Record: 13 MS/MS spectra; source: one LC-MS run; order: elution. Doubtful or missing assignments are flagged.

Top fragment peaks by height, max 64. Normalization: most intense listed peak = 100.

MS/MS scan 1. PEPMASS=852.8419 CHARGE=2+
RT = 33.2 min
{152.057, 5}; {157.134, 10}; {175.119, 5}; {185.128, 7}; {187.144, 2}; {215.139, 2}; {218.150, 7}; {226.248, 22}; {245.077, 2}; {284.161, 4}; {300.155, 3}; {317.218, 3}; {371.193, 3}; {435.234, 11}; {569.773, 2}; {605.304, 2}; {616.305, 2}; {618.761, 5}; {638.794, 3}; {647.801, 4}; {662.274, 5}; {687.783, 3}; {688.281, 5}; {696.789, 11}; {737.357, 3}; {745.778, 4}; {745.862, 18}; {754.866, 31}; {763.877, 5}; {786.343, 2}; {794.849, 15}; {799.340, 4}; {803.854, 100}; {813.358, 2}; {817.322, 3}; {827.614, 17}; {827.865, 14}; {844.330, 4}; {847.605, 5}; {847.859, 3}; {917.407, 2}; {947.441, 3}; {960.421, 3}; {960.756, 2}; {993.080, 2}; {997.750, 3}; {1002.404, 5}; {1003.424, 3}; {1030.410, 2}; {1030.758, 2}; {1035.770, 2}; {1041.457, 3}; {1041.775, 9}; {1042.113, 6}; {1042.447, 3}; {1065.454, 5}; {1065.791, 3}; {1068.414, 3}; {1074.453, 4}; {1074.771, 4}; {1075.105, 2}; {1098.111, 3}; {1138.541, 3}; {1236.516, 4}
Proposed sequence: TLS[Phospho]SPHGQAGSS[Phospho]PYR
Probability: 55%
Runners-up: TLSS[Phospho]PHGQAGSS[Phospho]PYR, probability 20%; TLS[Phospho]SPHGQAGS[Phospho]SPYR, probability 15%; TLSS[Phospho]PHGQAGS[Phospho]SPYR, probability 5%
Fragment annotation for the first candidate:
* 175.119 = y1
* 435.234 = y3
* 817.322 = y7
* 1002.404 = y9
* 1236.516 = y11
* 618.761 = y11++
* 662.274 = y12++
* 745.778 = y13++
* 215.139 = b2
* 1138.541 = y11-H3PO4
* 569.773 = y11-H3PO4++
* 696.789 = y13-H3PO4++
* 284.161 = b3-H3PO4
* 371.193 = b4-H3PO4
* 605.304 = b6-H3PO4
* 187.144 = a2
* 803.854 = prec-H3PO4++
* 844.330 = prec-NH3++

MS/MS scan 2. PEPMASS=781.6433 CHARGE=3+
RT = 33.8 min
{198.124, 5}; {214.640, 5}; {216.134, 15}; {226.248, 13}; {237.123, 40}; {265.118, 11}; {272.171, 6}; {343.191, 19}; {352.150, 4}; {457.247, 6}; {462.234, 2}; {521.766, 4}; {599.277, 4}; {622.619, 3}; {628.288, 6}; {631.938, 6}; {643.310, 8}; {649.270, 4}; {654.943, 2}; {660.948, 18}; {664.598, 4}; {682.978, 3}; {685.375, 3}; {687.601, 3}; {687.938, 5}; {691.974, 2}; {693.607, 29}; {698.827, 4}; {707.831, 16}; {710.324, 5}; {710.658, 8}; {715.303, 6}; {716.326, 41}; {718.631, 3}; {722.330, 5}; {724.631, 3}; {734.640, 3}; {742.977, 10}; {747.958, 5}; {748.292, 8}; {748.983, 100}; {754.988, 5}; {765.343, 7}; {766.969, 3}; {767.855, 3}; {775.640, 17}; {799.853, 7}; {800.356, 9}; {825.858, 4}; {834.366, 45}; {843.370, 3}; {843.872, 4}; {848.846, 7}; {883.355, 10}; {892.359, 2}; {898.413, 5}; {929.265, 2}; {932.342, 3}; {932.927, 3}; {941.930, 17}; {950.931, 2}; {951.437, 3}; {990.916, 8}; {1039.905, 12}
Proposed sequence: TYSKS[Phospho]S[Phospho]DENEELDQERPR
Probability: 90%
Runners-up: TYS[Phospho]KSS[Phospho]DENEELDQERPR, probability 10%
Fragment annotation for the first candidate:
* 272.171 = y2
* 214.640 = y3++
* 685.375 = y5
* 343.191 = y5++
* 457.247 = y7++
* 521.766 = y8++
* 643.310 = y10++
* 707.831 = y11++
* 765.343 = y12++
* 848.846 = y13++
* 932.342 = y14++
* 664.598 = y15+++
* 1039.905 = y16++
* 693.607 = y16+++
* 747.958 = y17+++
* 265.118 = b2
* 352.150 = b3
* 929.265 = b7
* 698.827 = y11-H2O++
* 799.853 = y13-H3PO4++
* 883.355 = y14-H3PO4++
* 990.916 = y16-H3PO4++
* 462.234 = b4-H2O
* 237.123 = a2
* 748.983 = prec-H3PO4+++
* 775.640 = prec-H2O+++
* 198.124 = internal-SK-H2O
* 216.134 = internal-SK
* 748.292 = y17+++ 13C
* 800.356 = y13-H3PO4++ 13C

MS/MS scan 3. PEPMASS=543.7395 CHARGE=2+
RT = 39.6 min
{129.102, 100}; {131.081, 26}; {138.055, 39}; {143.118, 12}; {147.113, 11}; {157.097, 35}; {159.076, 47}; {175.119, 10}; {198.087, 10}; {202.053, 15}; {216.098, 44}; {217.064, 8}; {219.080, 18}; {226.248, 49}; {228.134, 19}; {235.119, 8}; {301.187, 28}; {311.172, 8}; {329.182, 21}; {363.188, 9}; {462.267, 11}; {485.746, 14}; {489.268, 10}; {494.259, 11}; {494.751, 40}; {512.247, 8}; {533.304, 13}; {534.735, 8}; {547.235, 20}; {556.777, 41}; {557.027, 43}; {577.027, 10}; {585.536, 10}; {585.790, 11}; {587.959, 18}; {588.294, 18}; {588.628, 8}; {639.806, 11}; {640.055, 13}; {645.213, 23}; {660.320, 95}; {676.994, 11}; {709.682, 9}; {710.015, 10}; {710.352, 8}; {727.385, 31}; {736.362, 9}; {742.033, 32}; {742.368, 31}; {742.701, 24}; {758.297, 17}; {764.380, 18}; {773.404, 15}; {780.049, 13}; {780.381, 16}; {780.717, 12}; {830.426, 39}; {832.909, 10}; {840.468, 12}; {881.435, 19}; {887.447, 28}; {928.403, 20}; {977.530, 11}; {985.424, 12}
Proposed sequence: TGGLLS[Phospho]DSEK
Probability: 95%
Runners-up: TGGLLSDS[Phospho]EK, probability 5%
Fragment annotation for the first candidate:
* 147.113 = y1
* 363.188 = y3
* 645.213 = y5
* 758.297 = y6
* 928.403 = y8
* 985.424 = y9
* 159.076 = b2
* 216.098 = b3
* 329.182 = b4
* 129.102 = y1-H2O
* 547.235 = y5-H3PO4
* 660.320 = y6-H3PO4
* 773.404 = y7-H3PO4
* 830.426 = y8-H3PO4
* 887.447 = y9-H3PO4
* 198.087 = b3-H2O
* 311.172 = b4-H2O
* 131.081 = a2
* 301.187 = a4
* 494.751 = prec-H3PO4++
* 534.735 = prec-H2O++
Likely interfering peptide: GVAM[Oxidation]NPVEHPHGGGNHQHIGHASTVR [z=5] - b2 157.097, y1 175.119, b3 228.134, y4 462.267, y5 533.304, y7 727.385, y8 840.468, y9 977.530

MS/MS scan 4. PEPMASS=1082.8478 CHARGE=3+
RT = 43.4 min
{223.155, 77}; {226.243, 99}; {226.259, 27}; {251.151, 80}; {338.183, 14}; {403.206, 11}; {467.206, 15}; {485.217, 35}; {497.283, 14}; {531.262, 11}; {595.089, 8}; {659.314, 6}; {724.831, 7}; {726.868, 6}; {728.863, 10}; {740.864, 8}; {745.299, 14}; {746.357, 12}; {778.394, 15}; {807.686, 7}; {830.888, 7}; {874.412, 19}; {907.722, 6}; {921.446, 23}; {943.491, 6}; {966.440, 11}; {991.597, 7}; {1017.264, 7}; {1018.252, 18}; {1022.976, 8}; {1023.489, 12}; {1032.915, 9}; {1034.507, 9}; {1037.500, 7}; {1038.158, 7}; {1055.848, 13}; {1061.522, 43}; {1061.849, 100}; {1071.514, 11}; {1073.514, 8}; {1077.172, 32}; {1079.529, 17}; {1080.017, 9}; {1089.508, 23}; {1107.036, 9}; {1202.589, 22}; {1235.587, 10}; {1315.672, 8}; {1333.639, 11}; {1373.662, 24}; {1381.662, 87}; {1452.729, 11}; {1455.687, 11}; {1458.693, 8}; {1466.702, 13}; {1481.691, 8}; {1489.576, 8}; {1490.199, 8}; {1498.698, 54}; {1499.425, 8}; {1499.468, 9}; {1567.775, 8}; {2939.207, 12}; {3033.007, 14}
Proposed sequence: HISM[Oxidation]PPVQQSSSQQQDHLLSQQSQQNNR
Probability: 99%
Fragment annotation:
* 403.206 = y3
* 531.262 = y4
* 659.314 = y5
* 746.357 = y6
* 874.412 = y7
* 1089.508 = y9
* 1202.589 = y10
* 1315.672 = y11
* 1452.729 = y12
* 726.868 = y12++
* 1567.775 = y13
* 1381.662 = y24++
* 1498.698 = y26++
* 251.151 = b2
* 338.183 = b3
* 485.217 = b4
* 778.394 = b7
* 1034.507 = b9
* 966.440 = b17++
* 1022.976 = b18++
* 1079.529 = b19++
* 1466.702 = y26-CH4SO++
* 1490.199 = y26-NH3++
* 467.206 = b4-H2O
* 223.155 = a2
* 1061.522 = prec-CH4SO+++
* 1077.172 = prec-NH3+++
* 1061.849 = prec-CH4SO+++ 13C

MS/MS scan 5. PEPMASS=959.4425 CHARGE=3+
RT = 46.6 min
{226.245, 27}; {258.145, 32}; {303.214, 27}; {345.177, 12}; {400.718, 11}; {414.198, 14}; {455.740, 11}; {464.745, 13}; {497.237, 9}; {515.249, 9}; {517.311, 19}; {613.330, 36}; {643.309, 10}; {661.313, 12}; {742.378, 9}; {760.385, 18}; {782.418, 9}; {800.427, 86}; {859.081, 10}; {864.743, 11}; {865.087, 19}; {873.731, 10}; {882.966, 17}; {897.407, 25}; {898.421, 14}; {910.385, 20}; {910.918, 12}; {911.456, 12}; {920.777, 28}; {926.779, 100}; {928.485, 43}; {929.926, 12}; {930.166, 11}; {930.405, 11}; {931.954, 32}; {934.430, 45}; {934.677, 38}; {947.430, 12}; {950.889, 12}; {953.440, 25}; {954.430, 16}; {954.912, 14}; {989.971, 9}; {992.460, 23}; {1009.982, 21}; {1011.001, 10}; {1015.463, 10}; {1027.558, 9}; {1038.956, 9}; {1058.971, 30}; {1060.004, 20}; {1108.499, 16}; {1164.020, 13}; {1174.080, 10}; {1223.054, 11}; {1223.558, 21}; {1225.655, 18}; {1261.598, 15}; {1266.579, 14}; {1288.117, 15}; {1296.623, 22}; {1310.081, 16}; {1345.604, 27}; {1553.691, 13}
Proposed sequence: SVASSTQVSS[Phospho]PSSKAS[Phospho]PTVQPADVDRK
Probability: 75%
Runners-up: SVASSTQVSS[Phospho]PSS[Phospho]KASPTVQPADVDRK, probability 10%; SVASSTQVSS[Phospho]PS[Phospho]SKASPTVQPADVDRK, probability 5%
Fragment annotation for the first candidate:
* 303.214 = y2
* 517.311 = y4
* 800.427 = y7
* 400.718 = y7++
* 928.485 = y8
* 464.745 = y8++
* 1027.558 = y9
* 1225.655 = y11
* 613.330 = y11++
* 931.954 = y17++
* 1015.463 = y18++
* 1058.971 = y19++
* 1108.499 = y20++
* 1223.054 = y22++
* 1266.579 = y23++
* 1310.081 = y24++
* 873.731 = y24+++
* 1345.604 = y25++
* 897.407 = y25+++
* 258.145 = b3
* 345.177 = b4
* 661.313 = b7
* 760.385 = b8
* 1038.956 = b20++
* 782.418 = y7-H2O
* 911.456 = y8-NH3
* 455.740 = y8-H2O++
* 882.966 = y17-H3PO4++
* 1009.982 = y19-H3PO4++
* 1164.020 = y21-NH3++
* 1174.080 = y22-H3PO4++
* 1296.623 = y25-H3PO4++
* 414.198 = b5-H2O
* 515.249 = b6-H2O
* 643.309 = b7-H2O
* 742.378 = b8-H2O
* 1553.691 = b16-H3PO4
* 989.971 = b20-H3PO4++
* 926.779 = prec-H3PO4+++
* 953.440 = prec-H2O+++
* 1223.558 = y22++ 13C

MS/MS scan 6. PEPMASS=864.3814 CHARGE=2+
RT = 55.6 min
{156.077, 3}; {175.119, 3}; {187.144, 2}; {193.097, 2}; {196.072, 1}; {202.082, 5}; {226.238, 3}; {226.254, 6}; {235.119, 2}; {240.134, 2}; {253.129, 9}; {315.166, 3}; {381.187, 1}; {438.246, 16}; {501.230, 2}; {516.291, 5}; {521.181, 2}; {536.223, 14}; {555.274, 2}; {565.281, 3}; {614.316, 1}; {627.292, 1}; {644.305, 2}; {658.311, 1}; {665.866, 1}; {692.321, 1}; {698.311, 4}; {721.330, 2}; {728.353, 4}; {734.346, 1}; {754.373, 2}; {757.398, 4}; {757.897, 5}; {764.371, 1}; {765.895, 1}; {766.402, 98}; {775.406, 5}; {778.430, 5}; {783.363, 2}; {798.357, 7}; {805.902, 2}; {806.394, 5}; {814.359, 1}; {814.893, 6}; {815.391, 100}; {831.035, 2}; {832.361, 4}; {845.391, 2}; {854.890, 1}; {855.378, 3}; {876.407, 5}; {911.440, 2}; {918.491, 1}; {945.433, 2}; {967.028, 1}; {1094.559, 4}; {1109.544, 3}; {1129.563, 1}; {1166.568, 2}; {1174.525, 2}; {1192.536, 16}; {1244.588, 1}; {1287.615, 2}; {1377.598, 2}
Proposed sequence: SNIADLAS[Phospho]PSRPPS[Phospho]R
Probability: 99%
Fragment annotation:
* 175.119 = y1
* 536.223 = y4
* 692.321 = y5
* 876.407 = y7
* 202.082 = b2
* 315.166 = b3
* 501.230 = b5
* 614.316 = b6
* 1192.536 = b11
* 438.246 = y4-H3PO4
* 778.430 = y7-H3PO4
* 945.433 = y8-H3PO4
* 565.281 = y10-H3PO4++
* 1244.588 = y11-H3PO4
* 658.311 = y12-H3PO4++
* 754.373 = b8-H3PO4
* 1094.559 = b11-H3PO4
* 1174.525 = b11-H2O
* 815.391 = prec-H3PO4++
* 855.378 = prec-H2O++

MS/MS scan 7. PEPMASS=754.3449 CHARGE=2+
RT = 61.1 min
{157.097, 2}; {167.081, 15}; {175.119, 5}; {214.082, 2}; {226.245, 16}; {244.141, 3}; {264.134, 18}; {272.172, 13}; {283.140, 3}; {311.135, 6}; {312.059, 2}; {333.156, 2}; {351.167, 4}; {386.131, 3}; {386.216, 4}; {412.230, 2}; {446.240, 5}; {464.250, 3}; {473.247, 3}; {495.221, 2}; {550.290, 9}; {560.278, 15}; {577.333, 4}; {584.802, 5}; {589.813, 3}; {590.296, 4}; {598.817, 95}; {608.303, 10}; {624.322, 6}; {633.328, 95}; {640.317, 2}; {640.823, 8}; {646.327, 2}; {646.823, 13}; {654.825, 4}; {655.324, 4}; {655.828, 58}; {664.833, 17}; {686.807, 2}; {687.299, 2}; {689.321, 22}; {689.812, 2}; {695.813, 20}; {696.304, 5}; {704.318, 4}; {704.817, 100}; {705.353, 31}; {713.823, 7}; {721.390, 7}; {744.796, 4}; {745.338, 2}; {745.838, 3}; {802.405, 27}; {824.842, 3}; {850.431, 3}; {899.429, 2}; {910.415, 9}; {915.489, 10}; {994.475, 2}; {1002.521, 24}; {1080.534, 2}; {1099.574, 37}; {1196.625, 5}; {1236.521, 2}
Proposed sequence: SGS[Phospho]PPSLLESSNPR
Probability: 95%
Fragment annotation:
* 175.119 = y1
* 272.172 = y2
* 386.216 = y3
* 473.247 = y4
* 560.278 = y5
* 689.321 = y6
* 802.405 = y7
* 915.489 = y8
* 1002.521 = y9
* 1099.574 = y10
* 550.290 = y10++
* 1196.625 = y11
* 598.817 = y11++
* 312.059 = b3
* 1236.521 = b12
* 589.813 = y11-H2O++
* 633.328 = y12-H3PO4++
* 214.082 = b3-H3PO4
* 311.135 = b4-H3PO4
* 495.221 = b6-H3PO4
* 608.303 = b7-H3PO4
* 721.390 = b8-H3PO4
* 850.431 = b9-H3PO4
* 705.353 = prec-H3PO4++
* 745.338 = prec-H2O++
* 745.838 = prec-H2O++ 13C

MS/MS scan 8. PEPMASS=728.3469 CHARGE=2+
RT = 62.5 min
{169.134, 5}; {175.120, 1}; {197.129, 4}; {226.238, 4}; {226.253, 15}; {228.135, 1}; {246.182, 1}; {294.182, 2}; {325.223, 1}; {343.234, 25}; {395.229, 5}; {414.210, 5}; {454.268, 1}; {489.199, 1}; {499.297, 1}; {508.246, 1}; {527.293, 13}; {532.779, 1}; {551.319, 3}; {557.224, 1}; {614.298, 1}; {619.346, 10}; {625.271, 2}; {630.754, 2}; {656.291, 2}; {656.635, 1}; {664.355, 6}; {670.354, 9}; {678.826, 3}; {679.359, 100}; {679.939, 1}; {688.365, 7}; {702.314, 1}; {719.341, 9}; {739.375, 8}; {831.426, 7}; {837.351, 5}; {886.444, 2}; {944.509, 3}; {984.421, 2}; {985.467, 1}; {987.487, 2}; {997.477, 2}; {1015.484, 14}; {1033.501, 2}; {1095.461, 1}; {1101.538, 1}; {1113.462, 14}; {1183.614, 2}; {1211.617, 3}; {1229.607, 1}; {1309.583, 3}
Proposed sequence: RTSS[Phospho]IPDFEPVK
Probability: 55%
Runners-up: RTS[Phospho]SIPDFEPVK, probability 30%; RT[Phospho]SSIPDFEPVK, probability 15%
Fragment annotation for the first candidate:
* 246.182 = y2
* 343.234 = y3
* 619.346 = y5
* 831.426 = y7
* 944.509 = y8
* 625.271 = b5
* 837.351 = b7
* 984.421 = b8
* 1113.462 = b9
* 1309.583 = b11
* 325.223 = y3-H2O
* 454.268 = y4-H2O
* 414.210 = b4-H3PO4
* 527.293 = b5-H3PO4
* 739.375 = b7-H3PO4
* 886.444 = b8-H3PO4
* 1015.484 = b9-H3PO4
* 1095.461 = b9-H2O
* 508.246 = b9-H3PO4++
* 1211.617 = b11-H3PO4
* 679.359 = prec-H3PO4++
* 719.341 = prec-H2O++
* 169.134 = internal-PV-CO
* 197.129 = internal-PV
* 489.199 = internal-PDFE

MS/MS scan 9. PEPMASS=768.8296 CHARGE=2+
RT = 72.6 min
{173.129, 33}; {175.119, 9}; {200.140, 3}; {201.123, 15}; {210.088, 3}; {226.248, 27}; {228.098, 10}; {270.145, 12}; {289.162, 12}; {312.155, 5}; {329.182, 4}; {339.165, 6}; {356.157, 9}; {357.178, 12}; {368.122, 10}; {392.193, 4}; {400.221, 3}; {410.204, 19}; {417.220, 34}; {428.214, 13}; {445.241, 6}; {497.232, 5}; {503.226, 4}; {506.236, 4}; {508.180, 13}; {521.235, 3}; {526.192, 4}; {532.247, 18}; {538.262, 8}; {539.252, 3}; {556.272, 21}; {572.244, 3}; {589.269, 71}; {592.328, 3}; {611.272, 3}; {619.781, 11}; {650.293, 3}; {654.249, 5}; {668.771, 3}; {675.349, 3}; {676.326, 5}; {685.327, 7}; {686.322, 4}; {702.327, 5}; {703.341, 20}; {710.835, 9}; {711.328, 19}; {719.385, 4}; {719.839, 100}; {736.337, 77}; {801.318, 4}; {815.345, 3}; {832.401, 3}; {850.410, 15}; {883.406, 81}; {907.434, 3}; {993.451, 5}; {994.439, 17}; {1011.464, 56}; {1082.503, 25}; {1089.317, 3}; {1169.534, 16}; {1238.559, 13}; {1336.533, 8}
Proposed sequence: SLS[Phospho]SASTILAPDS[Phospho]K
Probability: 85%
Fragment annotation:
* 506.236 = y9++
* 1082.503 = y10
* 1169.534 = y11
* 1336.533 = y12
* 668.771 = y12++
* 201.123 = b2
* 368.122 = b3
* 526.192 = b5
* 1011.464 = b10
* 994.439 = y9-NH3
* 497.232 = y9-H2O++
* 1238.559 = y12-H3PO4
* 619.781 = y12-H3PO4++
* 676.326 = y13-H3PO4++
* 270.145 = b3-H3PO4
* 357.178 = b4-H3PO4
* 428.214 = b5-H3PO4
* 508.180 = b5-H2O
* 993.451 = b10-H2O
* 173.129 = a2
* 719.839 = prec-H3PO4++

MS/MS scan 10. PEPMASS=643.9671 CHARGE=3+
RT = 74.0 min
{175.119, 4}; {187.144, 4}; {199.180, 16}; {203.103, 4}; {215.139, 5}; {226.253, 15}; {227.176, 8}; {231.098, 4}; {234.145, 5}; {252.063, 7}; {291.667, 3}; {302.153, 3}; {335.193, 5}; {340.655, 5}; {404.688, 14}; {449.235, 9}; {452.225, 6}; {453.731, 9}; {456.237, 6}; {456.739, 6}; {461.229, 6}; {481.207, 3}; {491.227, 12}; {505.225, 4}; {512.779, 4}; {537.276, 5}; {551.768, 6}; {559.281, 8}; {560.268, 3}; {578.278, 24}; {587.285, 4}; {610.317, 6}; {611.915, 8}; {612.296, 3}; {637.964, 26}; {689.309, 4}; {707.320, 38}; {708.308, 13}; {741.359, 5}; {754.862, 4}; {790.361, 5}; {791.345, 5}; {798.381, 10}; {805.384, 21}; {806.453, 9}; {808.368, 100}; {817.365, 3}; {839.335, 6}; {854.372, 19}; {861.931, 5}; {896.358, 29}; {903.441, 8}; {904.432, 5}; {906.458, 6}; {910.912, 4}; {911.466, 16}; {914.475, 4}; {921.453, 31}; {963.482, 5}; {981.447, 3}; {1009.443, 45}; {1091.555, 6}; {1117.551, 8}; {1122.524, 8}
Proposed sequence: TKDS[Phospho]PVMGLLTEENTSK
Probability: 90%
Runners-up: T[Phospho]KDSPVMGLLTEENTSK, probability 10%
Fragment annotation for the first candidate:
* 234.145 = y2
* 335.193 = y3
* 449.235 = y4
* 578.278 = y5
* 707.320 = y6
* 808.368 = y7
* 404.688 = y7++
* 921.453 = y8
* 461.229 = y8++
* 1091.555 = y10
* 839.335 = b7
* 896.358 = b8
* 1009.443 = b9
* 505.225 = b9++
* 1122.524 = b10
* 612.296 = b11++
* 560.268 = y5-H2O
* 689.309 = y6-H2O
* 790.361 = y7-H2O
* 791.345 = y7-NH3
* 903.441 = y8-H2O
* 904.432 = y8-NH3
* 452.225 = y8-H2O++
* 537.276 = y10-H2O++
* 610.317 = b6-H3PO4
* 741.359 = b7-H3PO4
* 798.381 = b8-H3PO4
* 911.466 = b9-H3PO4
* 456.237 = b9-H3PO4++
* 512.779 = b10-H3PO4++
* 981.447 = a9
* 637.964 = prec-H2O+++
* 187.144 = internal-LT-CO
* 199.180 = internal-LL-CO
* 203.103 = internal-TE-CO
* 215.139 = internal-LT
* 227.176 = internal-LL
* 231.098 = internal-TE
* 302.153 = internal-MGL
* 456.739 = b9-H3PO4++ 13C

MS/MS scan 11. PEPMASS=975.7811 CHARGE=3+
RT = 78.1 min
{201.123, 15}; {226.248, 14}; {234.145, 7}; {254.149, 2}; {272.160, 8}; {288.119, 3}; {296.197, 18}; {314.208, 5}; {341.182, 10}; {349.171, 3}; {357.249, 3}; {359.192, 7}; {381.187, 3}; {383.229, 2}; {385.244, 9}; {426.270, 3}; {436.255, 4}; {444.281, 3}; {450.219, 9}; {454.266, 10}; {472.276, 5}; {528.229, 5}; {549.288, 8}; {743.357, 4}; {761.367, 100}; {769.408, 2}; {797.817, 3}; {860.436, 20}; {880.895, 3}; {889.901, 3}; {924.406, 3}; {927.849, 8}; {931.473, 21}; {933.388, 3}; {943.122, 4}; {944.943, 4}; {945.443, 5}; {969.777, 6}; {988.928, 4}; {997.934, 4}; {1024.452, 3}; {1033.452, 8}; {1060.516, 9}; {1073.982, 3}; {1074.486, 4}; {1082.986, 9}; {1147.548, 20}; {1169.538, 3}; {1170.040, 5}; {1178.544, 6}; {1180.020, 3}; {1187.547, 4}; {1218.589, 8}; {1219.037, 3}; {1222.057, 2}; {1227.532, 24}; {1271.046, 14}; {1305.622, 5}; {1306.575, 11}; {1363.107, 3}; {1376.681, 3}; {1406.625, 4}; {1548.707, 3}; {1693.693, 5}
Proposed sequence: ISLASPAETS[Phospho]PDKGDASASEAVPDVTDSK
Probability: 85%
Runners-up: ISLASPAET[Phospho]SPDKGDASASEAVPDVTDSK, probability 15%
Fragment annotation for the first candidate:
* 234.145 = y2
* 349.171 = y3
* 450.219 = y4
* 549.288 = y5
* 761.367 = y7
* 381.187 = y7++
* 860.436 = y8
* 931.473 = y9
* 1060.516 = y10
* 1147.548 = y11
* 1218.589 = y12
* 1305.622 = y13
* 1548.707 = y16
* 944.943 = y19++
* 1227.532 = y24++
* 1271.046 = y25++
* 1306.575 = y26++
* 1363.107 = y27++
* 1406.625 = y28++
* 201.123 = b2
* 314.208 = b3
* 385.244 = b4
* 472.276 = b5
* 769.408 = b8
* 889.901 = b18++
* 997.934 = b20++
* 1033.452 = b21++
* 1082.986 = b22++
* 743.357 = y7-H2O
* 1178.544 = y24-H3PO4++
* 1222.057 = y25-H3PO4++
* 296.197 = b3-H2O
* 454.266 = b5-H2O
* 880.895 = b18-H2O++
* 924.406 = b19-H2O++
* 988.928 = b20-H2O++
* 1024.452 = b21-H2O++
* 1073.982 = b22-H2O++
* 1180.020 = b24-H2O++
* 357.249 = a4
* 444.281 = a5
* 943.122 = prec-H3PO4+++
* 969.777 = prec-H2O+++
* 254.149 = internal-SLA-H2O
* 272.160 = internal-SLA
* 288.119 = internal-ASE
* 341.182 = internal-PDK
* 359.192 = internal-SLAS
* 528.229 = internal-PDVTD
* 945.443 = y19++ 13C
* 1074.486 = b22-H2O++ 13C

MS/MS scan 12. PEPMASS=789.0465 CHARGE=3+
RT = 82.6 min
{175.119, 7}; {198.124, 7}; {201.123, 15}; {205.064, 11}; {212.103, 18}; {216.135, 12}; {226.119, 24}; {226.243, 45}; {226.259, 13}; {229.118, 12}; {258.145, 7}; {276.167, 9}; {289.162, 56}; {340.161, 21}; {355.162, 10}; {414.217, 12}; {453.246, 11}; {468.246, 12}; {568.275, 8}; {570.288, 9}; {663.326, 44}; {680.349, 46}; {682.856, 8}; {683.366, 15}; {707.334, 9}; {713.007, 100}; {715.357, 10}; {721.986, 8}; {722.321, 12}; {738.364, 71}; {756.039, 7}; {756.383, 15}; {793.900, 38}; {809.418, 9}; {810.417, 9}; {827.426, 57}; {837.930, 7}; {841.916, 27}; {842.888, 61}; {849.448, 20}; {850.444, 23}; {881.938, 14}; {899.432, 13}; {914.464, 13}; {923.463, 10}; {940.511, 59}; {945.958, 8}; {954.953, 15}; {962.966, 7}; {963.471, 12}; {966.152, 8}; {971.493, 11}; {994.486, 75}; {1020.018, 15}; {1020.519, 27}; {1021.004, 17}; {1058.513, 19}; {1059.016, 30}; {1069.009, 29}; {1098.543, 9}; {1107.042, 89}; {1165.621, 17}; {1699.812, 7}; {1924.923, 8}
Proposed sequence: IDPNQIPRPGSSSS[Phospho]PTVFETR
Probability: 50%
Runners-up: IDPNQIPRPGSSS[Phospho]SPTVFETR, probability 15%; IDPNQIPRPGSS[Phospho]SSPTVFETR, probability 15%; IDPNQIPRPGS[Phospho]SSSPTVFETR, probability 10%
Fragment annotation for the first candidate:
* 175.119 = y1
* 276.167 = y2
* 849.448 = y7
* 842.888 = y15++
* 899.432 = y16++
* 963.471 = y17++
* 1069.009 = y19++
* 713.007 = y19+++
* 229.118 = b2
* 568.275 = b5
* 793.900 = y15-H3PO4++
* 850.444 = y16-H3PO4++
* 914.464 = y17-H3PO4++
* 954.953 = y17-NH3++
* 971.493 = y18-H3PO4++
* 1020.018 = y19-H3PO4++
* 201.123 = a2
* 756.383 = prec-H3PO4+++
* 340.161 = internal-PNQ
* 453.246 = internal-PNQI
* 1020.519 = y19-H3PO4++ 13C
Likely interfering peptide: SGISKPEQIPGAPESYFHDRPIITQNNR [z=4] - b3 258.145, y2 289.162, b8 827.426, b9 940.511, b12 1165.621

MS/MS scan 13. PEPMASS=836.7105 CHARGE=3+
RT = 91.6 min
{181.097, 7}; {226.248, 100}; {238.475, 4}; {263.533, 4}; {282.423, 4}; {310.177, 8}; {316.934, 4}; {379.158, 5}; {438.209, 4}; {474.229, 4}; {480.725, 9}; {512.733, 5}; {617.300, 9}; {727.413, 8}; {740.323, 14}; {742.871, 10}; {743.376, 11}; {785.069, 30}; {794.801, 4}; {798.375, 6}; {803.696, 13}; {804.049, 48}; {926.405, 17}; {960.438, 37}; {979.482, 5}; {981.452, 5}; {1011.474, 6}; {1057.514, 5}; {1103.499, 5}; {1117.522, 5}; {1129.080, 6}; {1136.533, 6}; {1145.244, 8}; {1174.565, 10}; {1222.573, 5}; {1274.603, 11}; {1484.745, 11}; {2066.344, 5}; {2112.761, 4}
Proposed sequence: T[Phospho]PSGESAQWPLTGGVPSHVDDYK
Probability: 85%
Fragment annotation:
* 310.177 = y2
* 960.438 = y8
* 480.725 = y8++
* 1274.603 = y12
* 1484.745 = y14
* 742.871 = y14++
* 181.097 = b2-H3PO4
* 740.323 = b8-H3PO4
* 926.405 = b9-H3PO4
* 1136.533 = b11-H3PO4
* 804.049 = prec-H3PO4+++
* 743.376 = y14++ 13C

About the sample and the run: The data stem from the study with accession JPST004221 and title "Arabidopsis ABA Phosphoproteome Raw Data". The sample under study is from Arabidopsis thaliana. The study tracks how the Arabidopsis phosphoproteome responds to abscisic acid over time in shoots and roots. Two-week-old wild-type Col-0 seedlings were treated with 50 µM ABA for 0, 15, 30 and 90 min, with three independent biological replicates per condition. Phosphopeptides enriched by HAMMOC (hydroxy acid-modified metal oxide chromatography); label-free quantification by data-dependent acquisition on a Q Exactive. Sample details: strain: Col-0; genotype: wild type; material: root; treatment: abscisic acid (ABA); dose: 50 µM; time: 0 min; extract: phosphopeptide enrichment (HAMMOC). Digestion protease: trypsin. Acquired on Q Exactive with HCD.